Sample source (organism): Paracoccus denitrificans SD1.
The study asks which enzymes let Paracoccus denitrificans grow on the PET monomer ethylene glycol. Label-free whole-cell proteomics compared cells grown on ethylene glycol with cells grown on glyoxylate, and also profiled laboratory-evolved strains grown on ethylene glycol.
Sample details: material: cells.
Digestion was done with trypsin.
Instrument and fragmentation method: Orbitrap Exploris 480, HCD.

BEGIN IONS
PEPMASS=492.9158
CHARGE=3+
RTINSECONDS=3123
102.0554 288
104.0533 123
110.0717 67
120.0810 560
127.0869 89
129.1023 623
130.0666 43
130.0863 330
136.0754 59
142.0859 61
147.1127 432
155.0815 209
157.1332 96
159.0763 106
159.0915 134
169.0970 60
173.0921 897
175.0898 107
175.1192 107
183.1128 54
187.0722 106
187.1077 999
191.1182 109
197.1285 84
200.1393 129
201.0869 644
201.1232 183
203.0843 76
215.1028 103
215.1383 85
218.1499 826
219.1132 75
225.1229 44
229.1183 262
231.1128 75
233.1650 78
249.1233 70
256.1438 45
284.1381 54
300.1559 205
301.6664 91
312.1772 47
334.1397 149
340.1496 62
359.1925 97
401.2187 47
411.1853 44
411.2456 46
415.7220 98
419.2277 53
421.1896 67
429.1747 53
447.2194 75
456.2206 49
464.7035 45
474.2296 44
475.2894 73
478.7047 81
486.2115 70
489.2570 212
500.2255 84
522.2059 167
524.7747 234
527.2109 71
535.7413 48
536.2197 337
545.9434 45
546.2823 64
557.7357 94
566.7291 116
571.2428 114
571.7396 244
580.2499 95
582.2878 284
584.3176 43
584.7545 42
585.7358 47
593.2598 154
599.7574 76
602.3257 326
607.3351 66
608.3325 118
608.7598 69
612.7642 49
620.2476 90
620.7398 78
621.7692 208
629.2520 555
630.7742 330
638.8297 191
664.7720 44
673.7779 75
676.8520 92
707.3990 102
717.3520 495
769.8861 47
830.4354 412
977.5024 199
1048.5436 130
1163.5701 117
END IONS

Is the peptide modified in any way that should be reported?
Modifications to report: none.

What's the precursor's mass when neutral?
It comes to 1475.726 Da, via (m/z − 1.00728) × 3.

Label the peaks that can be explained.
147.1127 [y1 +K], 359.1925 [y3 +PD], 602.3257 [y5 +SR], 301.6664 [y5^2], 717.3520 [y6 +D], 830.4354 [y7 +L], 415.7220 [y7^2], 977.5024 [y8 +F], 489.2570 [y8^2], 1048.5436 [y9 +A], 524.7747 [y9^2], 1163.5701 [y10 +D], 582.2878 [y10^2], 638.8297 [y11^2 +I], 201.0869 [b2 +AE], 129.1023 [y1-H2O], 130.0863 [y1-NH3], 584.3176 [y5-H2O], 411.1853 [b4-H2O], 173.0921 [a2], 300.1559 [int IDA], 334.1397 [int DAF], 456.2206 [int DSRP], 102.0554 [imm(E)], 120.0810 [imm(F)]

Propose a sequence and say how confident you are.
AEIDAFLDSRPDK
Confidence in the match: firm, 99%
Other candidates: none in contention